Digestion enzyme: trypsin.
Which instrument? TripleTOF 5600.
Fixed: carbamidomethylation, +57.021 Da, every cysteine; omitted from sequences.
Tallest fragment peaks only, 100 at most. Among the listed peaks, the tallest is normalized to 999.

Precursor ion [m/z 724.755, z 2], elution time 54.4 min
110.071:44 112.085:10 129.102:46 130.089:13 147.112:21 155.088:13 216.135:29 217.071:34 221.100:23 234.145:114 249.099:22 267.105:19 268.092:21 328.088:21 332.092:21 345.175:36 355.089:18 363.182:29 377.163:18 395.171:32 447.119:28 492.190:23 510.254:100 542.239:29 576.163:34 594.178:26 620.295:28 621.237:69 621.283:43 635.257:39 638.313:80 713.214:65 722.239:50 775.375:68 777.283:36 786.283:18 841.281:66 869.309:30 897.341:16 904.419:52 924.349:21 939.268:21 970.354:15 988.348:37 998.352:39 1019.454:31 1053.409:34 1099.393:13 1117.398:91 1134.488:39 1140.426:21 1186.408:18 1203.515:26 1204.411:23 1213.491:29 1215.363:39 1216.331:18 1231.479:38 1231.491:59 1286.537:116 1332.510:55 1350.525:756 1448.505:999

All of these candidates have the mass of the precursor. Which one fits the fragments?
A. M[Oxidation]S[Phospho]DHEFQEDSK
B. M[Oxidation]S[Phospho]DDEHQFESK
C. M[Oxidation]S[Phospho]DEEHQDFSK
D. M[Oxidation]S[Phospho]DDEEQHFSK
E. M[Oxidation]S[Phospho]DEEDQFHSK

M[Oxidation]S[Phospho]DDEHQFESK, listed as B. Matches among the b and y ions: 5 for A, 11 for B, 5 for C, 7 for D and 5 for E.

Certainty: near certain, 99%
Assigned peaks: 110.07 [immonium H] | 129.10 [y1-H2O] | 147.11 [y1] | 216.14 [y2-H2O] | 234.15 [y2] | 332.09 [b3-H3PO4] | 345.18 [y3-H2O] | 363.18 [y3] | 395.17 [int. EHQ] | 447.12 [b4-H3PO4] | 510.25 [y4] | 542.24 [int. EHQF] | 576.16 [b5-H3PO4] | 620.30 [y5-H2O] | 621.28 [y5-NH3] | 638.31 [y5] | 713.21 [b6-H3PO4] | 775.38 [y6] | 841.28 [b7-H3PO4] | 904.42 [y7] | 939.27 [b7] | 988.35 [b8-H3PO4] | 1019.45 [y8] | 1117.40 [b9-H3PO4] | 1134.49 [y9] | 1203.52 [y10-H3PO4] | 1204.41 [b10-H3PO4] | 1215.36 [b9] | 1448.51 [prec]